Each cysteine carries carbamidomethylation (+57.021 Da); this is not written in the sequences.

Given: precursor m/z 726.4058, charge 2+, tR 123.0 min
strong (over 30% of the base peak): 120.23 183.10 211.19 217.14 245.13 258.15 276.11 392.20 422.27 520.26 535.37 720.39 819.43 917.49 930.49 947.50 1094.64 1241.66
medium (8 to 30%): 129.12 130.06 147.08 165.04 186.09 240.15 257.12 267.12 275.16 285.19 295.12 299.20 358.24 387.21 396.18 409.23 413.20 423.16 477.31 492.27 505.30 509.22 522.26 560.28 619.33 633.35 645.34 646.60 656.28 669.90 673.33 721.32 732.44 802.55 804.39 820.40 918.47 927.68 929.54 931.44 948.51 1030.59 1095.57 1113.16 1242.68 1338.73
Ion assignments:
- 147.08: y1+ +K
- 275.16: y2+ +Q
- 422.27: y3+ +F
- 535.37: y4+ +I
- 720.39: y6+ +GQ
- 819.43: y7+ +V
- 947.50: y8+ +Q
- 1094.64: y9+ +F
- 1241.66: y10+ +F
- 1338.73: y11+ +P
- 669.90: y11++
- 211.19: b2+ +LP
- 358.24: b3+ +F
- 505.30: b4+ +F
- 633.35: b5+ +Q
- 732.44: b6+ +V
- 917.49: b8+ +GQ
- 1030.59: b9+ +I
- 129.12: y1-H2O+
- 257.12: y2-H2O+
- 258.15: y2-NH3+
- 645.34: y5-H2O+
- 929.54: y8-H2O+
- 930.49: y8-NH3+
- 183.10: a2+
- 477.31: a4+
- 120.23: immonium F
- 423.16: y3+ 13C
- 721.32: y6+ 13C
- 820.40: y7+ 13C
- 918.47: b8+ 13C
- 931.44: y8-NH3+ 13C
- 948.51: y8+ 13C
- 1095.57: y9+ 13C
- 1242.68: y10+ 13C
Proposed peptide: LPFFQVGQIFQK
Estimated confidence: secure, 99%
Modified residues: none
Formula: C72H106N16O16
Calculated mass: 1450.7973 Da
Precursor error: -0.2 ppm
Cleavages seen: 10 of 11
Source protein: Plastid lipid-associated protein/fibrillin conserved domain-containing protein (LOC101264541, A0A3Q7HS54)
Species: Solanum lycopersicum

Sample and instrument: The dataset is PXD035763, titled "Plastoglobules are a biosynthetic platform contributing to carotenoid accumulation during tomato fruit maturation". Sample: Solanum lycopersicum. Plastoglobules were isolated from chloroplasts of mature green tomato fruit and chromoplasts of ripe red fruit. Their proteomes were compared to test whether chromoplast plastoglobules act as a carotenoid biosynthesis platform. Two independent biological replicates were analysed per plastid type. Digest: trypsin. Instrument | Orbitrap Exploris 480. The fragment scans are low resolution (about ±0.5 m/z).